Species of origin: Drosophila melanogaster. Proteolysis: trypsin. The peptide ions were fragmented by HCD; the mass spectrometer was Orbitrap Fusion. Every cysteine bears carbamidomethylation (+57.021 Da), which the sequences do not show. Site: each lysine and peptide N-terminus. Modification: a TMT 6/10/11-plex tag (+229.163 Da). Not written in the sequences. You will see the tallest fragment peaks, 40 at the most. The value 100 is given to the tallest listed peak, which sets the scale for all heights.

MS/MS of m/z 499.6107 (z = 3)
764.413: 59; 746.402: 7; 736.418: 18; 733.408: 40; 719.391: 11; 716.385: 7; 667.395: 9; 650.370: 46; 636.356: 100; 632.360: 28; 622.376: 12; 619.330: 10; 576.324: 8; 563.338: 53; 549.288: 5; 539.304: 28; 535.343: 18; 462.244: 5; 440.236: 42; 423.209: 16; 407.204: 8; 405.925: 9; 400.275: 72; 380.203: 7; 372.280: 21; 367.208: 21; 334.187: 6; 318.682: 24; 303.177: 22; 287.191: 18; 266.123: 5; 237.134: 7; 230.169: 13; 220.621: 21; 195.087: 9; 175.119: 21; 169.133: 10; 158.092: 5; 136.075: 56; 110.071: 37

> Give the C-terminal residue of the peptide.
Arginine [R].

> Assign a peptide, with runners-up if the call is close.
GLYSNPPVHGAR (prob. 0.99)

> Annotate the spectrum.
- y1, 175.12
- y3, 303.18
- y4, 440.24
- y4(2+), 220.62
- y5, 539.30
- y6, 636.36
- y6(2+), 318.68
- y7, 733.41
- y7(2+), 367.21
- b1, 287.19
- b2, 400.28
- b3, 563.34
- b4, 650.37
- b5, 764.41
- y1-17, 158.09
- y4-17, 423.21
- y6-17, 619.33
- y7-17, 716.39
- b4-18, 632.36
- b5-18, 746.40
- a2, 372.28
- a3, 535.34
- a4, 622.38
- a5, 736.42
- internal HG, 195.09
- internal VH, 237.13
- internal HGA, 266.12
- internal PVH, 334.19
- internal PVHGA, 462.24
- imm. H, 110.07
- imm. Y, 136.08
- whole tag, 230.17